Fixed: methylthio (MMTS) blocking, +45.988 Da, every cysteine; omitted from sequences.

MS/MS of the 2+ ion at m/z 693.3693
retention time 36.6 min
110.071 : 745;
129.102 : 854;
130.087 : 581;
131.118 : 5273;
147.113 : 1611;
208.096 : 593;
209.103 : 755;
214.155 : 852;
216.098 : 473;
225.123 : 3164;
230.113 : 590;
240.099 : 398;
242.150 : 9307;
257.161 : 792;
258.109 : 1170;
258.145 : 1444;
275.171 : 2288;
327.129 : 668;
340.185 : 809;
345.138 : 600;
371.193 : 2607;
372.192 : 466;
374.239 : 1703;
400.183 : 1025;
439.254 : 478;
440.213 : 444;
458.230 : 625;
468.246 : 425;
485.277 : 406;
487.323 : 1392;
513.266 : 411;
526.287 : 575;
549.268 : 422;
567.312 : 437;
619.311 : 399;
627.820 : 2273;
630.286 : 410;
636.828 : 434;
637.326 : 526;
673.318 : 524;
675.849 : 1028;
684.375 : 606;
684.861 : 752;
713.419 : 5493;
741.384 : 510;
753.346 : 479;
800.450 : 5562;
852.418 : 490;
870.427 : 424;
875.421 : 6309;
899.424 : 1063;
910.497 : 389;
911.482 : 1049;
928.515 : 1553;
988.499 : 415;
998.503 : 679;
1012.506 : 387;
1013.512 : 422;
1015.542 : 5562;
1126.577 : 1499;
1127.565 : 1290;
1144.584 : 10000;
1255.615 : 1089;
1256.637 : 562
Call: LQESQSPELVQK
ID confidence: firm
Mods: none; Chemical formula: C59H100N16O22; Monoisotopic mass: 1384.7198 Da; Measured neutral mass: 1384.724 Da; Order not shown by the fragments: P7-E8
Assignments:
129.102 y(1)-H2O
130.087 y(1)-NH3
147.113 y(1)
214.155 a(2)
216.098 SQ internal
225.123 b(2)-NH3
230.113 QE-CO internal
240.099 QE-H2O internal
242.150 b(2)
257.161 y(2)-H2O
258.109 QE internal
258.145 y(2)-NH3
275.171 y(2)
327.129 QES-H2O internal
340.185 PEL internal
345.138 QES internal
371.193 b(3)
374.239 y(3)
400.183 SQSP internal
439.254 PELV internal
440.213 b(4)-H2O
458.230 b(4)
487.323 y(4)
567.312 PELVQ internal
627.820 y(11)-H2O++
636.828 y(11)++
637.326 y(11)++ M+1
673.318 b(6)
684.861 precursor-NH3++
713.419 y(6)
753.346 b(7)-NH3
800.450 y(7)
910.497 y(8)-H2O
911.482 y(8)-NH3
928.515 y(8)
1012.506 b(9)
1013.512 b(9) M+1
1015.542 y(9)
1126.577 y(10)-H2O
1127.565 y(10)-NH3
1144.584 y(10)
1255.615 y(11)-NH3

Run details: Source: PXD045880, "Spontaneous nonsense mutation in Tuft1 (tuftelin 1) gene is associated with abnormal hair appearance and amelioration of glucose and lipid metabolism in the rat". Species: Rattus norvegicus. Digested with trypsin. Note that the data were acquired on Orbitrap Exploris 480 with HCD fragmentation.